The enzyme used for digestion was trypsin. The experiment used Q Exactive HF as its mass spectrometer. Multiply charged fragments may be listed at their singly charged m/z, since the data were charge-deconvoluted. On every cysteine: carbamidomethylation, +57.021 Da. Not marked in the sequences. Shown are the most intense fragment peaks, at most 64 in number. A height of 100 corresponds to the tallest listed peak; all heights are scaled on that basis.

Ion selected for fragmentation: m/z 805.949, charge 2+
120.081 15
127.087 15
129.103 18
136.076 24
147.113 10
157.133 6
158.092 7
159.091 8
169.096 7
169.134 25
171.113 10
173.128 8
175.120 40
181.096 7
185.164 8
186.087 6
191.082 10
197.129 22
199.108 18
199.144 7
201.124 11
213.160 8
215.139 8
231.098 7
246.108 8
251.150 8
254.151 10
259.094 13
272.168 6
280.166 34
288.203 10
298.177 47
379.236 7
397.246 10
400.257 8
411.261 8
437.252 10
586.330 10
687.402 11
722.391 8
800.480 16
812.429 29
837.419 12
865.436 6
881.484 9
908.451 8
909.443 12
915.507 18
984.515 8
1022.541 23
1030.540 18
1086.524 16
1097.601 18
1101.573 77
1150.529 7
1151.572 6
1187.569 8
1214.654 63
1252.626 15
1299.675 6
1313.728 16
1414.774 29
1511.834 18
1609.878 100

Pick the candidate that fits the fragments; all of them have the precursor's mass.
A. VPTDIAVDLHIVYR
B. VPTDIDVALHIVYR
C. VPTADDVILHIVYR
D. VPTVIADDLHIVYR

Candidate D, VPTVIADDLHIVYR. The b and y ion matches total 10 for A, 9 for B, 9 for C and 14 for D.

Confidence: very high
Annotation: 1101.57 = y9+ | 1214.65 = y10+ | 298.18 = b3+ | 175.12 = y1+ | 280.17 = b3-H2O+ | 1414.77 = y12+ | 169.13 = a2+ | 136.08 = immonium Y | 197.13 = b2+ | 1511.83 = y13+ | 1030.54 = y8+ | 915.51 = y7+ | 199.11 = PT internal | 800.48 = y6+ | 1313.73 = y11+ | 201.12 = TV internal | 687.40 = y5+ | 397.25 = b4+ | 171.11 = PT-CO internal | 437.25 = y3+ | 213.16 = VI internal | 251.15 = LH internal | 185.16 = VI-CO internal | 411.26 = PTVI internal | 173.13 = TV-CO internal | 158.09 = y1-NH3+ | 379.24 = b4-H2O+ | 181.10 = PT-H2O internal